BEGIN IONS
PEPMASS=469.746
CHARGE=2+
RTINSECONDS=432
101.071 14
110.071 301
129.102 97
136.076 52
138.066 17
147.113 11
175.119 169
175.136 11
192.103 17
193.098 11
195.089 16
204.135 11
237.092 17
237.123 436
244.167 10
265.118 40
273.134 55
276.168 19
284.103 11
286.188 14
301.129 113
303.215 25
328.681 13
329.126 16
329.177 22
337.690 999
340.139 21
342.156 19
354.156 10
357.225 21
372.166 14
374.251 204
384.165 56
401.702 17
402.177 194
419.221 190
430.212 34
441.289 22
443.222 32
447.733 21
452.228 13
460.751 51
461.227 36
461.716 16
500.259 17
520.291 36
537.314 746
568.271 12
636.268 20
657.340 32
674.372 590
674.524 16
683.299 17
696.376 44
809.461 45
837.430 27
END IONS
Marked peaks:
175.119	y1
303.215	y2
374.251	y3
537.314	y4
674.372	y5
337.690	y5++
837.430	y6
419.221	y6++
265.118	b2
402.177	b3
286.188	y2-NH3
357.225	y3-NH3
520.291	y4-NH3
657.340	y5-NH3
329.177	y5-NH3++
384.165	b3-H2O
237.123	a2
461.227	parent-NH3++
273.134	YH-CO internal
301.129	YH internal
372.166	HYA internal
500.259	HYAK internal
110.071	Imm-H
136.076	Imm-Y
Candidate peptides:
- TYHYAKR	0.99
Theoretical neutral mass: 937.4770 Da
Explained intensity: 86%
Bonds covered: 6 of 6
From protein: Glycosyl hydrolase family 109 protein 1 (Amuc_0017, B2UL75)
Location: 253-259
Observed mass: 937.477 Da
Residues whose order the peaks leave open: none

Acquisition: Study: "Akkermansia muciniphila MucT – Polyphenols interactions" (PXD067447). Source species: Akkermansia muciniphila ATCC BAA-835. Recorded for this sample: strain: MucT (ATCC BAA-835); material: cells; medium: basal medium; treatment: vehicle control; time: 21 h. The enzyme used for digestion was trypsin. Instrument and fragmentation method: Orbitrap Exploris 480, HCD.